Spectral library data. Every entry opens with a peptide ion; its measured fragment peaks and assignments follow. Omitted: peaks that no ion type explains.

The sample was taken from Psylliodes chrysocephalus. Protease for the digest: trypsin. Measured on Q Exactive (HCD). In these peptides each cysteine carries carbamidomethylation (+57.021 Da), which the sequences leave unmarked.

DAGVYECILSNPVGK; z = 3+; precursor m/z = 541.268
714.415/83 y7
601.333/100 y6
400.256/67 y4
343.161/32 b4
244.092/43 b3
204.135/35 y2
187.072/43 b2
159.076/64 a2
147.113/62 y1
136.076/94 Y immonium
130.086/27 y1-NH3
129.102/52 y1-H2O
Confidence: 99%